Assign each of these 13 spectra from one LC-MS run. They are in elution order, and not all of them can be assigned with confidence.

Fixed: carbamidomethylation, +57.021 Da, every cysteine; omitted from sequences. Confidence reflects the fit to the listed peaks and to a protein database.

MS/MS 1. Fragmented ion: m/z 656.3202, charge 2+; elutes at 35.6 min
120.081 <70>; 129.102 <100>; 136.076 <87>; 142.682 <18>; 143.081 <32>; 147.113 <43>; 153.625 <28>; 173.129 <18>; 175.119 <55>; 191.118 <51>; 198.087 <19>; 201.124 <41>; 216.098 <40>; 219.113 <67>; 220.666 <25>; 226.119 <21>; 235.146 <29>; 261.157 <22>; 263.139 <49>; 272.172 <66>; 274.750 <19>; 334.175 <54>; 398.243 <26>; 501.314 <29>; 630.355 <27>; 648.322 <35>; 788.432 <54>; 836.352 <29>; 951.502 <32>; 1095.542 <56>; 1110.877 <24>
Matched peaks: 136.076 [imm. Y] | 1095.542 [y11] | 175.119 [y1] | 788.432 [y8] | 216.098 [b2] | 501.314 [y5] | 630.355 [y6] | 198.087 [b2-H2O]
Candidate: NTGSYSAEGGVIR picked at isotope +1 - 99%
Modifications: none
Bond coverage: 5 of 12

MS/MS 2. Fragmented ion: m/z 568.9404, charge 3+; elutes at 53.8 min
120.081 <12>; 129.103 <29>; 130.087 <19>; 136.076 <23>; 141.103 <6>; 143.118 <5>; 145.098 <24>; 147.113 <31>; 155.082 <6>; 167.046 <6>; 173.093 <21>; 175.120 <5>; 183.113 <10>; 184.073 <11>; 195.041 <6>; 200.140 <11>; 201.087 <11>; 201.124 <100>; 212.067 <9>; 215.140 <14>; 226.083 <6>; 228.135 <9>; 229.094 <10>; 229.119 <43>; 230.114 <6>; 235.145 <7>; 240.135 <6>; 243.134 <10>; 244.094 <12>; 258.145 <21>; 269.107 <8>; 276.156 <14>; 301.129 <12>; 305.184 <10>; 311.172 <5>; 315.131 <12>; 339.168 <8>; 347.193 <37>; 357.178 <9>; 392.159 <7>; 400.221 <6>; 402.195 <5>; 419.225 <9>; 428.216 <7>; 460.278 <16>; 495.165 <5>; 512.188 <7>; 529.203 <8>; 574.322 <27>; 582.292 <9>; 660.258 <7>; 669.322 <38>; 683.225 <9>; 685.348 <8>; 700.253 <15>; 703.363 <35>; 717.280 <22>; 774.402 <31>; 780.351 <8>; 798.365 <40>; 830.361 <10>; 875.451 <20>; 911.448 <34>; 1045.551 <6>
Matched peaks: 347.193 [y3] | 703.363 [y6] | 147.113 [y1] | 774.402 [y7] | 129.103 [y1-H2O] | 574.322 [y5] | 136.076 [imm. Y] | 717.280 [b6] | 258.145 [y2-H2O] | 875.451 [y8] | 130.087 [y1-NH3] | 460.278 [y4] | 700.253 [b6-NH3] | 276.156 [y2] | 315.131 [int. AEN] | 229.094 [b2] | 830.361 [b7] | 357.178 [int. ENI] | 212.067 [b2-NH3] | 339.168 [int. ENI-H2O] | 685.348 [y6-H2O] | 512.188 [b4-NH3] | 660.258 [b5] | 428.216 [int. AENI] | 392.159 [b3] | 1045.551 [y10]
Candidate: NNYHMGITAENIAEK - 99%
Modifications: none
Bond coverage: 12 of 14
Cleavage: one end was not made by the enzyme

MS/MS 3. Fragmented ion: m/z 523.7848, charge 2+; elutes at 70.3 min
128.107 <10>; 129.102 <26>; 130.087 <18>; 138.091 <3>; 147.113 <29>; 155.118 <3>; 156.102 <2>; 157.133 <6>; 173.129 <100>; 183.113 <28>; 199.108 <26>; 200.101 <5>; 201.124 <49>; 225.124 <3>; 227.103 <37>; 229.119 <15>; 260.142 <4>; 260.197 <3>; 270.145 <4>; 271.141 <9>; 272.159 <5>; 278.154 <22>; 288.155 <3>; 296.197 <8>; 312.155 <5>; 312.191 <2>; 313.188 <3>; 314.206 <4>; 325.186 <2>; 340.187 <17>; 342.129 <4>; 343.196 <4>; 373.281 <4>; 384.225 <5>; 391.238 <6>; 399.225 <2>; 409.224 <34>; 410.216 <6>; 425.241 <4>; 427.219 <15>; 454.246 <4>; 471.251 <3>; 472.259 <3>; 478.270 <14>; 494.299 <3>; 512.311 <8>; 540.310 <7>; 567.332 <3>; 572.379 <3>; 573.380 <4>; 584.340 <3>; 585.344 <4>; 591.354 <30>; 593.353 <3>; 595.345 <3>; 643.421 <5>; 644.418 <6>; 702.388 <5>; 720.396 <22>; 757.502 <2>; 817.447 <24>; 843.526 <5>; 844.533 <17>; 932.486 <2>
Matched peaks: 201.124 [a2] | 409.224 [y7²⁺] | 591.354 [y5] | 147.113 [y1] | 129.102 [y1-H2O] | 817.447 [y7] | 278.154 [y2] | 720.396 [y6] | 130.087 [y1-NH3] | 340.187 [int. PEL] | 427.219 [int. PELS] | 229.119 [b2] | 478.270 [y4] | 296.197 [int. LSI-H2O] | 391.238 [y3] | 702.388 [y6-H2O] | 342.129 [int. DPE] | 314.206 [int. LSI] | 260.142 [y2-H2O]
Candidate: LDPELSIMK picked at isotope +1 - 99%
Modifications: none
Bond coverage: 7 of 8

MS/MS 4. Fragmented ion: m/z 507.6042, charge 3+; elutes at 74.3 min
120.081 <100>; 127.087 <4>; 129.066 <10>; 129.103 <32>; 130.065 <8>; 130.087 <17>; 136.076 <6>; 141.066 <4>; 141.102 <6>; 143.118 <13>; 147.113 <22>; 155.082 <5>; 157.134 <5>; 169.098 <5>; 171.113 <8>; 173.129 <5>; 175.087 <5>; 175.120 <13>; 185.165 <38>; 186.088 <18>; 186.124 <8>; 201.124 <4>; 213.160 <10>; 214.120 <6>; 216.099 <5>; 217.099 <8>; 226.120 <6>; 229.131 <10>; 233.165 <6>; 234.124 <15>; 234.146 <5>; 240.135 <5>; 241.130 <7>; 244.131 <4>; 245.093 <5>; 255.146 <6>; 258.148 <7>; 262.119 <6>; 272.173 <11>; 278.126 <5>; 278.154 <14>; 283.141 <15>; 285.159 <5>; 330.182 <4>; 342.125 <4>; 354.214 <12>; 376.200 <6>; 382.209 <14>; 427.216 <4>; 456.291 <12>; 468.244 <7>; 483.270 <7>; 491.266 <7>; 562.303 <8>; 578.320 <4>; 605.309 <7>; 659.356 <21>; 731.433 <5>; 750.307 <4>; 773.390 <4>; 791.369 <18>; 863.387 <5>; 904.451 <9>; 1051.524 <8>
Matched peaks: 120.081 [imm. F] | 185.165 [a2] | 129.103 [y1-H2O] | 147.113 [y1] | 186.088 [int. GAG] | 791.369 [y7] | 130.087 [y1-NH3] | 213.160 [b2] | 904.451 [y8] | 1051.524 [y9] | 605.309 [y5] | 468.244 [y4] | 234.146 [y2]
Candidate: VIGAGAFIGEHSFSK picked at isotope +1 - 99%
Modifications: none
Bond coverage: 8 of 14

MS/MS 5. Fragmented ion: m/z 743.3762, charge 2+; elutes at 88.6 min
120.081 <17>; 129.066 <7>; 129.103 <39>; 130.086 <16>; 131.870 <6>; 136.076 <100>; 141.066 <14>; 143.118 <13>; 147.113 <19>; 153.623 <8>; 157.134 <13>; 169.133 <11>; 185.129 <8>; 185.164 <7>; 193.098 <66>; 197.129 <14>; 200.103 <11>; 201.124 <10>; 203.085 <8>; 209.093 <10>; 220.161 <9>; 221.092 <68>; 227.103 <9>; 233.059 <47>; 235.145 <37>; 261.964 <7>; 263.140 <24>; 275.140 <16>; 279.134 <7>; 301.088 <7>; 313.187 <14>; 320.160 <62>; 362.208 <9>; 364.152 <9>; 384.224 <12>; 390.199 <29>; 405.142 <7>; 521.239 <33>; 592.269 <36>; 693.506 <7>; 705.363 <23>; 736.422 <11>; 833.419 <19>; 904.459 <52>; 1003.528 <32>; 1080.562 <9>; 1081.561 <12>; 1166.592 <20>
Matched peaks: 136.076 [imm. Y] | 221.092 [b2] | 193.098 [a2] | 320.160 [b3] | 904.459 [y9] | 129.103 [y1-H2O] | 235.145 [int. YV-CO] | 521.239 [y5] | 1003.528 [y10] | 390.199 [y4] | 263.140 [int. YV] | 705.363 [y7] | 1166.592 [y11] | 833.419 [y8] | 147.113 [y1] | 130.086 [y1-NH3] | 313.187 [int. AQI] | 157.134 [int. IA-CO] | 384.224 [int. AQIA] | 200.103 [int. AQ] | 362.208 [int. VYV] | 185.129 [int. IA] | 203.085 [b2-H2O] | 129.066 [int. GA]
Candidate: GYVYVAQIAMGADK - 99%
Modifications: none
Bond coverage: 9 of 13
Cleavage: one end was not made by the enzyme

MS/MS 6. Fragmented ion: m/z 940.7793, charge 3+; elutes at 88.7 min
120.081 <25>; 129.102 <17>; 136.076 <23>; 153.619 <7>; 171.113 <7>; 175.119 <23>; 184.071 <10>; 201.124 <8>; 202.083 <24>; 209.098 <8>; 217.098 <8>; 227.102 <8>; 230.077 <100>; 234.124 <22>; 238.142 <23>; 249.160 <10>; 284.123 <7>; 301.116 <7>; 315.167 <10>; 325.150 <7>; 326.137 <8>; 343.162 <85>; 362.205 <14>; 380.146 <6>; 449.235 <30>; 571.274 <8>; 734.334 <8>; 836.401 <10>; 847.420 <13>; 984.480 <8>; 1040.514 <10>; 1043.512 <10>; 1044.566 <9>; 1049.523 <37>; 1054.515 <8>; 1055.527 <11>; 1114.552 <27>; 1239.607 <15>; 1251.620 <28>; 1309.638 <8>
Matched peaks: 230.077 [b2] | 343.162 [b3] | 1049.523 [y19²⁺] | 449.235 [y5] | 1251.620 [y12] | 1114.552 [y11] | 120.081 [imm. F] | 202.083 [a2] | 136.076 [imm. Y] | 129.102 [y1-H2O] | 362.205 [y4] | 1040.514 [y10-NH3] | 315.167 [a3] | 734.334 [int. PESEKY] | 227.102 [int. PE] | 571.274 [int. PESEK] | 326.137 [b3-NH3] | 325.150 [b3-H2O] | 380.146 [int. YTD]
Candidate: NDIYTDPESEKYIHGNTFFVSGGTK picked at isotope +1 - 90%
Modifications: none
Bond coverage: 7 of 24

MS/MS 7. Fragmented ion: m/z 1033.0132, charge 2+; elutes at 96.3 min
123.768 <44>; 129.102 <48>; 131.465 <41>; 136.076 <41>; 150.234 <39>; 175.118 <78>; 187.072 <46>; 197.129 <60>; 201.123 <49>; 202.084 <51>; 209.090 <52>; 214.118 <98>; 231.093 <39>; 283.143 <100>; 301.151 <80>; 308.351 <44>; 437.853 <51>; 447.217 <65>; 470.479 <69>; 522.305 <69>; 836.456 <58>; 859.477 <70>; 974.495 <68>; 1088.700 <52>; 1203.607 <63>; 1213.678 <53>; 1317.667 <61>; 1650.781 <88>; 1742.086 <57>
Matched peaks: 283.143 [b3-H2O] | 214.118 [b2] | 1650.781 [y14] | 301.151 [b3] | 175.118 [y1] | 859.477 [y7] | 522.305 [y4] | 974.495 [y8] | 1203.607 [y10] | 1317.667 [y11] | 202.084 [int. NS] | 201.123 [int. SI] | 187.072 [int. GE]
Candidate: VNSIGEFNTQDISHSFIR picked at isotope +1 - 99%
Modifications: none
Bond coverage: 9 of 17

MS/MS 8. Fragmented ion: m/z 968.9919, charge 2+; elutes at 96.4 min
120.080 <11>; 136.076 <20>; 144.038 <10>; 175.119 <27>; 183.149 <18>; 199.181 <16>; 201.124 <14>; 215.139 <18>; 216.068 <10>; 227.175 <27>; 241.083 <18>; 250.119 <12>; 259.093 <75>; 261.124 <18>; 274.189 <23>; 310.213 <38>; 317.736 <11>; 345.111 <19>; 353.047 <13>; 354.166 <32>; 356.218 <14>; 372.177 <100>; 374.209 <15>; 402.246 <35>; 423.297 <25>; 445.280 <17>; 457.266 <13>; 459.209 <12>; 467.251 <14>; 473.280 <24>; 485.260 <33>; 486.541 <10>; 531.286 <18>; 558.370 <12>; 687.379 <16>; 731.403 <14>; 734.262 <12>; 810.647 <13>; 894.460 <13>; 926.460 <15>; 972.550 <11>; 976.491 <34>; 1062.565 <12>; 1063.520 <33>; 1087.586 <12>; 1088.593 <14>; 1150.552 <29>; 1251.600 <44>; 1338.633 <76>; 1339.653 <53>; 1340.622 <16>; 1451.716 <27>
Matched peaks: 372.177 [b3] | 1338.633 [y14] | 259.093 [b2] | 1251.600 [y13] | 402.246 [y4] | 976.491 [y10] | 1063.520 [y11] | 485.260 [b4] | 354.166 [b3-H2O] | 1150.552 [y12] | 175.119 [y1] | 227.175 [int. IL] | 1451.716 [y15] | 274.189 [y2] | 241.083 [b2-H2O] | 531.286 [y5] | 199.181 [int. IL-CO] | 467.251 [b4-H2O] | 356.218 [int. EIL] | 201.124 [int. LS] | 457.266 [a4]
Candidate: EEILLSTSSGSGLMEGAVR picked at isotope +1 - 99%
Modifications: none
Bond coverage: 12 of 18

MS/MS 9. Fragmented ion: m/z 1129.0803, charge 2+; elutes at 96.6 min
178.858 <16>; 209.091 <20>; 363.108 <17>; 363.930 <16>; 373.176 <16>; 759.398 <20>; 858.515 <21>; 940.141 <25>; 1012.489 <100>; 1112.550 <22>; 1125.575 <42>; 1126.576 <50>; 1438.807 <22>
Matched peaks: 1012.489 [y10] | 1126.576 [y11 M+1] | 1125.575 [y11] | 1112.550 [b12-H2O] | 1438.807 [y14] | 373.176 [b4]
Candidate: SVGEASQSALSILPSSTSGTFTK picked at isotope +2 - 60%

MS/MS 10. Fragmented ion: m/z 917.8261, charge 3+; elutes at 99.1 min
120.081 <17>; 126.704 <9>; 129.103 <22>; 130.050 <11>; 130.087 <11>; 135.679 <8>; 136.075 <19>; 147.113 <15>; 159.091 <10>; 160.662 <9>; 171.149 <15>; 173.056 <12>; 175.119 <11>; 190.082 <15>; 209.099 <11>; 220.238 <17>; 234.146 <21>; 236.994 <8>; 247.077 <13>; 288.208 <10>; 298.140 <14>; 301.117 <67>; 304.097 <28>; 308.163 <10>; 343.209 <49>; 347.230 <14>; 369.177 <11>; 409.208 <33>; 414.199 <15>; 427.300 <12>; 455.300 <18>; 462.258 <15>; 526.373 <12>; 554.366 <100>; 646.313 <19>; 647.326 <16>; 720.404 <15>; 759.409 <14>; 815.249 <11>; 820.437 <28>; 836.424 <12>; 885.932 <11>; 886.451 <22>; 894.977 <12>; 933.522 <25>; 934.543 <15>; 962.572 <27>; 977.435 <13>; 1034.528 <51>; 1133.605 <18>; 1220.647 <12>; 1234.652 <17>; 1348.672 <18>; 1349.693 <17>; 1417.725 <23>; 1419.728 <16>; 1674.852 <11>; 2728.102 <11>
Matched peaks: 554.366 [b6] | 409.208 [int. PPVD] | 820.437 [y8] | 962.572 [b10] | 933.522 [y9] | 886.451 [y17-NH3²⁺] | 129.103 [y1-H2O] | 234.146 [y2] | 455.300 [b5] | 462.258 [y4] | 147.113 [y1] | 347.230 [y3] | 526.373 [a6] | 427.300 [a5] | 130.087 [y1-NH3]
Candidate: KGIGVVPPVDPNNQDTSVLTGSIDISK picked at isotope +1 - 85%
Modifications: none
Bond coverage: 9 of 26

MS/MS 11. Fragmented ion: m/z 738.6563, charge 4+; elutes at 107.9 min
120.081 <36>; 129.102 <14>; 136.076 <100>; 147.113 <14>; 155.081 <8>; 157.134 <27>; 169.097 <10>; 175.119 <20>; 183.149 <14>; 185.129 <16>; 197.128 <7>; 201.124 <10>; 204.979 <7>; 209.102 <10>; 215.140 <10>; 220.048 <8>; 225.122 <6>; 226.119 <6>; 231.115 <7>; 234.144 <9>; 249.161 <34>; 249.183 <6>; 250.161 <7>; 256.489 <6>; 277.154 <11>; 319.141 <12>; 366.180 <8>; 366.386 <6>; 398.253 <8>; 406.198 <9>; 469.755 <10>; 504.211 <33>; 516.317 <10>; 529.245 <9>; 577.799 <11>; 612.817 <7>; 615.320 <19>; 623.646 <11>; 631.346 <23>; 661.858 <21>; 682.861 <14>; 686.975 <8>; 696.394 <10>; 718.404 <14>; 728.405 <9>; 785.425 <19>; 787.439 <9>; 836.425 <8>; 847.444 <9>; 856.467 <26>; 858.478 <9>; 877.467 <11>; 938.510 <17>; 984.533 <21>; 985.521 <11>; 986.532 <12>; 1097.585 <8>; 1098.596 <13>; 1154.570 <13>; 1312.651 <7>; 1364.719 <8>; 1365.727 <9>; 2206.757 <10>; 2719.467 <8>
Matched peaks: 120.081 [imm. F] | 856.467 [y9] | 984.533 [y10] | 661.858 [b12²⁺] | 175.119 [y1] | 785.425 [y8] | 615.320 [y6] | 718.404 [b13²⁺] | 319.141 [int. FGN] | 877.467 [b16²⁺] | 728.405 [y7] | 398.253 [b4]
Candidate: RAGIKPEQVDEVIFGNVIQAGLGQSPAR picked at isotope +2 - 75%; else RAGIKPEQVDEVIFGNVIQAGVGQSLAR - 10%
The fragments do not clearly separate these candidates.

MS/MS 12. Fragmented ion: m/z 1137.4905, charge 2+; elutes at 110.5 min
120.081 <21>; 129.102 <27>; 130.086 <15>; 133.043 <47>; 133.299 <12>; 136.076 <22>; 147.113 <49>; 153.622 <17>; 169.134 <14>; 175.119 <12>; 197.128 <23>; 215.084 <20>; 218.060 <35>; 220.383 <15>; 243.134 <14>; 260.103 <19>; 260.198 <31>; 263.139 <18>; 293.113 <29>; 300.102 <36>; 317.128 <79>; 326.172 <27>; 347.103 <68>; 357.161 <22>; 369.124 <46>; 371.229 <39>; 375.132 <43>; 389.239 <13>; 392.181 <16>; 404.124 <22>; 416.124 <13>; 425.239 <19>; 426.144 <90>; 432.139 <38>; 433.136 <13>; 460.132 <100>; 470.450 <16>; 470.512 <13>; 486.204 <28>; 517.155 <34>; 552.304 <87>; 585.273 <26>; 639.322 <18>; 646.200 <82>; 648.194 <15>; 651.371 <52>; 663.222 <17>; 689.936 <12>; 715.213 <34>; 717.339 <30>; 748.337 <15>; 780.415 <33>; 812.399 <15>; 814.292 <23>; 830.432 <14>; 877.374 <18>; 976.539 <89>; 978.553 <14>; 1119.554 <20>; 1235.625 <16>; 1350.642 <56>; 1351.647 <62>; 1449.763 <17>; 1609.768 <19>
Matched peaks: 976.539 [y8] | 552.304 [y4] | 317.128 [b3] | 347.103 [int. CGE] | 1351.647 [y11 M+1] | 1350.642 [y11] | 651.371 [y5] | 147.113 [y1] | 133.043 [a1] | 375.132 [int. CVD] | 371.229 [y3-H2O] | 780.415 [y6] | 260.198 [y2] | 486.204 [int. CPVE] | 326.172 [int. PVE] | 129.102 [y1-H2O] | 357.161 [int. VCP] | 404.124 [int. GCGE] | 136.076 [imm. Y] | 1119.554 [y9-NH3] | 260.103 [b2] | 425.239 [int. PVEV] | 1609.768 [y13] | 663.222 [b6] | 392.181 [int. EVY] | 1235.625 [y10] | 130.086 [y1-NH3] | 389.239 [y3]
Candidate: CVGCGECVDVCPVEVYEIK picked at isotope +2 - 99%
Modifications: only the fixed ones
Bond coverage: 12 of 18

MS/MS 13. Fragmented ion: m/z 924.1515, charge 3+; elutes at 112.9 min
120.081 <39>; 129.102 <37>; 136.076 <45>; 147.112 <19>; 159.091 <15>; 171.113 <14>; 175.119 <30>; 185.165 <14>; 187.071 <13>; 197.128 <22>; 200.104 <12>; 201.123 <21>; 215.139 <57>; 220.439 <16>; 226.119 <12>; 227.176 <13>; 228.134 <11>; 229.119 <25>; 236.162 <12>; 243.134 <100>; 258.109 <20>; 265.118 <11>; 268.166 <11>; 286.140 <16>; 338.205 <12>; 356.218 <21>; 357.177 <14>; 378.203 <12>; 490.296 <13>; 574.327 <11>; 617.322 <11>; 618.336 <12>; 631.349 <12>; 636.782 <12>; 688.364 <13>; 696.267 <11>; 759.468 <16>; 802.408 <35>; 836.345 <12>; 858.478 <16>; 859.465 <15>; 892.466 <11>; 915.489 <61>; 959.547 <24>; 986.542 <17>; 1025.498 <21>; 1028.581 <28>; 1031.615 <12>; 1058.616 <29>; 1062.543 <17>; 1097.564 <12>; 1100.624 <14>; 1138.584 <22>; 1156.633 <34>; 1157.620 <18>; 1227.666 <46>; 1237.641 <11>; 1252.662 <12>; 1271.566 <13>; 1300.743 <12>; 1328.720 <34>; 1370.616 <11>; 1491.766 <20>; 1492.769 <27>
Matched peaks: 129.102 [y1-H2O] | 1058.616 [y10] | 229.119 [b2] | 959.547 [y9] | 1025.498 [b20-H2O²⁺] | 201.123 [a2] | 147.112 [y1] | 759.468 [y7] | 286.140 [b3] | 490.296 [y4] | 1300.743 [y12] | 1370.616 [b13]
Candidate: DLGIHSEM[Oxidation]ISDGVVELVEAGVITNKK picked at isotope +1 - 90%
Modifications: oxidation on M8
Bond coverage: 9 of 25

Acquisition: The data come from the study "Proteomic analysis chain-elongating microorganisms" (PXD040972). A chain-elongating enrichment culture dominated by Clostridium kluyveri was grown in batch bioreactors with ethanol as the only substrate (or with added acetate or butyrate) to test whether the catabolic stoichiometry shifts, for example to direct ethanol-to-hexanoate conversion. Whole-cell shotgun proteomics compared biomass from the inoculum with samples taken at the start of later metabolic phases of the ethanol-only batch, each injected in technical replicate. Digestion enzyme: trypsin. The spectra come from Q Exactive, and fragmentation was by HCD.